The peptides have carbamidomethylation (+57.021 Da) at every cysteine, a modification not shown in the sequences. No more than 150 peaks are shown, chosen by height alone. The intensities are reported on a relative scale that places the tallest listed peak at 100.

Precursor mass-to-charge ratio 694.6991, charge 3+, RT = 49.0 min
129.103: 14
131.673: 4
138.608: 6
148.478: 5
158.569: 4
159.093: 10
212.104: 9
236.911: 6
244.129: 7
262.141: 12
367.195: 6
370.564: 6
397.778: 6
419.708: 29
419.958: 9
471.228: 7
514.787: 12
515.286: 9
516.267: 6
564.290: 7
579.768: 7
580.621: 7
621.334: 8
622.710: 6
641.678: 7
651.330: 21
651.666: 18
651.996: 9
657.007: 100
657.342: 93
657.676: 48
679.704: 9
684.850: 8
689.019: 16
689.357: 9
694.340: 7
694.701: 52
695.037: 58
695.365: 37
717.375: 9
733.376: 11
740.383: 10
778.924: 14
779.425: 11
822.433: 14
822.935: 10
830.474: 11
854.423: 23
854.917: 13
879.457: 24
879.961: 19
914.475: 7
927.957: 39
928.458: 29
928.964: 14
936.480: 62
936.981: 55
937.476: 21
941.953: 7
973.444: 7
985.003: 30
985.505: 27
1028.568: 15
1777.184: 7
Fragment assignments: 262.141 y2 +S(+27.99)K | 717.375 y6 | 830.474 y7 +I | 1028.568 y9 +PT | 514.787 y9++ | 778.924 y14++ | 822.433 y15++ +S | 879.457 y16++ +N | 936.480 y17++ +N | 985.003 y18++ +P | 657.007 y18+++ | 740.383 b14++ | 129.103 y1-H2O | 244.129 y2-H2O | 914.475 y8-NH3 | 927.957 y17-NH3++ | 689.019 p-NH3+++ | 694.701 p+++ | 212.104 int(PN) | 515.286 y9++ M+1 | 657.342 y18+++ M+1 | 657.676 y18+++ M+2 | 689.357 p-NH3+++ M+1 | 695.037 p+++ M+1 | 695.365 p+++ M+2 | 779.425 y14++ M+1 | 822.935 y15++ M+1 | 879.961 y16++ M+1 | 928.458 y17-NH3++ M+1 | 928.964 y17-NH3++ M+2 | 936.981 y17++ M+1 | 937.476 y17++ M+2 | 985.505 y18++ M+1
Best match: LPNNSSRPSTPTINVLES(+27.99)K (fairly high)
Modifications: formylation on S18; Error: +0.1 ppm; Explained intensity: 76%; Protein: Histone-lysine N-methyltransferase EZH2 (EZH2, Q15910); Taxon: Homo sapiens

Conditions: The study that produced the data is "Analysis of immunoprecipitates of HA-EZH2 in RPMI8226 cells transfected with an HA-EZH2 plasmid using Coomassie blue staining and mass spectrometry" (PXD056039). Derived from Homo sapiens. Sample conditions: strain: RPMI8226; material: myeloma cell line immunoprecipitate; genotype: transfected with HA-EZH2 plasmid; treatment: anti-HA immunoprecipitation (bait HA-EZH2); extract: anti-HA immunoprecipitate, SDS-PAGE gel band, trypsin digest. Enzyme used for proteolysis: trypsin. MS/MS on LTQ Orbitrap, fragmentation by HCD.